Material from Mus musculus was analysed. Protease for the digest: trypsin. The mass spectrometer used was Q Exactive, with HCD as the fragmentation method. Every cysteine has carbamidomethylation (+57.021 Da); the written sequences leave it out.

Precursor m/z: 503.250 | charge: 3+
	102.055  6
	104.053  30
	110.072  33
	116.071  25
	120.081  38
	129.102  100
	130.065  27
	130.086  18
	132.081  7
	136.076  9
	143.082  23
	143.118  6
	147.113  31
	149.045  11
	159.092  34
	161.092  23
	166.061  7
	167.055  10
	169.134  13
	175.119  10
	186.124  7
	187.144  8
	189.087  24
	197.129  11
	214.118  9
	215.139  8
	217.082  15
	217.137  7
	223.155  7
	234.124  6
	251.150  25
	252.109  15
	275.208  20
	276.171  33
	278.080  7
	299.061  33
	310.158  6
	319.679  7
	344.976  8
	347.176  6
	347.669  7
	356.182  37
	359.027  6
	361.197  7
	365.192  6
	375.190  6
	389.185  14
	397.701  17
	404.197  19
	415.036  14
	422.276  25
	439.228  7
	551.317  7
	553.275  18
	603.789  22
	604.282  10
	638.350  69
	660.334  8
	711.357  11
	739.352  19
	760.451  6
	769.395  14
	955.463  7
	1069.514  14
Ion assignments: 147.113: y1+ +K; 275.208: y2+ +K; 422.276: y3+ +F; 551.317: y4+ +E; 638.350: y5+ +S; 319.679: y5++; 769.395: y6+ +M; 955.463: y7+ +W; 1069.514: y8+ +N; 603.789: y9++ +H; 660.334: y10++ +L; 189.087: b2+ +ST; 439.228: b4+ +LH; 553.275: b5+ +N; 739.352: b6+ +W; 129.102: y1-H2O+; 130.086: y1-NH3+; 161.092: a2+; 711.357: a6+; 187.144: int TL-CO; 197.129: int TL-H2O; 215.139: int TL; 217.082: int SE; 223.155: int LH-CO; 251.150: int LH; 252.109: int HN; 276.171: int FK; 365.192: int LHN; 102.055: E immonium; 104.053: M immonium; 110.072: H immonium; 120.081: F immonium; 159.092: W immonium
Assignment: STLHNWMSEFKK (0.99)
Formula: C68H102N18O19S | Calculated mass: 1506.7289 Da | Bond coverage: 10 of 11 | Protein: SWI/SNF-related matrix-associated actin-dependent regulator of chromatin subfamily A member 5 (Smarca5, Q91ZW3) | Precursor neutral mass: 1506.728 Da | Order taken from the database: S1-T2